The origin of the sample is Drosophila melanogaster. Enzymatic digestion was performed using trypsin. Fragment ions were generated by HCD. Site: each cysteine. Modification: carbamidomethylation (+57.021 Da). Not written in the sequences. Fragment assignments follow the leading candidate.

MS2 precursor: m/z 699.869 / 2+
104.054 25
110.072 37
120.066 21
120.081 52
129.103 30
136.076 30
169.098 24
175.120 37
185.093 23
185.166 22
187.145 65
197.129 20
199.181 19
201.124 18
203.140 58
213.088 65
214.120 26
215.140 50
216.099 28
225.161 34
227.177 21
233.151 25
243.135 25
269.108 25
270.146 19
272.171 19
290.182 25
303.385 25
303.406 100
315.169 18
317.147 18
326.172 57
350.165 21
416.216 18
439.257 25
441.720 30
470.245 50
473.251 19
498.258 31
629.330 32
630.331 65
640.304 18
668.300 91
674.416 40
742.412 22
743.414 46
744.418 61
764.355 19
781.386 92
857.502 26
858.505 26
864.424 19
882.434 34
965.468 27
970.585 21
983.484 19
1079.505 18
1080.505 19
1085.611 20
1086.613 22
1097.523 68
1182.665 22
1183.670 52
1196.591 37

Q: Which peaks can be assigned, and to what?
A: 104.054 immonium M | 110.072 immonium H | 203.140 y2 | 269.108 b2 | 315.169 int TNV | 317.147 int TTN | 350.165 b3-H2O | 416.216 int TTNV | 441.720 b7^2+ | 640.304 a5 | 668.300 b5 | 764.355 b6-NH3 | 781.386 b6 | 864.424 b7-H2O | 882.434 b7 | 965.468 b8-H2O | 983.484 b8 | 1079.505 b9-H2O | 1080.505 b9-NH3 | 1097.523 b9 | 1196.591 b10

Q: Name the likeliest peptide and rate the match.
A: HMVNWITTNVLA
Confidence: high, 99%

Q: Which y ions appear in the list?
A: y2.

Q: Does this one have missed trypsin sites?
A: It has none.

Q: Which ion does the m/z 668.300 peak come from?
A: m/z 668.300 is b5: the first 5 residues (HMVNW), charge 1+.

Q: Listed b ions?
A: b2, b5, b6, b7, b8, b9 and b10.